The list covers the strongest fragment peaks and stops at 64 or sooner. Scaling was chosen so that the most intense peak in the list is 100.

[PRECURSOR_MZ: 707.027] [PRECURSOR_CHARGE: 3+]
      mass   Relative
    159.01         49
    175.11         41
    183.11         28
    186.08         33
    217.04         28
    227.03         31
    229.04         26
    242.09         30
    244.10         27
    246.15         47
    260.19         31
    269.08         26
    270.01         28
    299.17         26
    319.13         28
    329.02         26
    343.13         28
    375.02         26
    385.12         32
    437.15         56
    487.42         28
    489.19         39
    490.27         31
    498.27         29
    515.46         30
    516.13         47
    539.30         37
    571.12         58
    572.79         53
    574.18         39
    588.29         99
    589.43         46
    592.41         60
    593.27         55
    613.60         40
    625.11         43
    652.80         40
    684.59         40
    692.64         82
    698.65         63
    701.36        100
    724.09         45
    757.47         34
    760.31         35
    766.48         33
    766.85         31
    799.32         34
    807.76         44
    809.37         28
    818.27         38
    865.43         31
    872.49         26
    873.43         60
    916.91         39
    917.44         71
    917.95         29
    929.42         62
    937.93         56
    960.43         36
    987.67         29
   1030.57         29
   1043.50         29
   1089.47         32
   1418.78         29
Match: K(cam)TSDVIGSDEGTHFTLQVK
How sure: 80%
Other contenders: (cam)-KTSDVIGSDEGTHFTLQVK (confidence 5%)
Positional isomers that this scan does not fully resolve.
Annotation, assuming the first: 246.15: y2, 244.10: y4(2+), 872.49: y7, 1030.57: y9, 516.13: y9(2+), 1418.78: y13, 917.44: y17(2+), 489.19: b4, 701.36: b6, 960.43: b9, 1089.47: b10, 574.18: b11(2+), 692.64: b13(2+), 937.93: b17(2+), 229.04: y2-NH3, 269.08: b2-H2O, 487.42: y4 or y8(2+), 588.29: b5 or y5, 766.48: y14(2+) or b14(2+), 873.43: y16(2+) or b16(2+)

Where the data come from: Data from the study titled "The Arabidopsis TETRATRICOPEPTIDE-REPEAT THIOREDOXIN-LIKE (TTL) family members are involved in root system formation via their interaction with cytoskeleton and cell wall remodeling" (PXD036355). Species of origin: Arabidopsis thaliana. The sample: material: seedlings (2-week-old); extract: anti-GFP immunoprecipitate. Proteins were subjected to digestion with trypsin. Recorded on Orbitrap Fusion. Fragment tolerance: 0.5 m/z.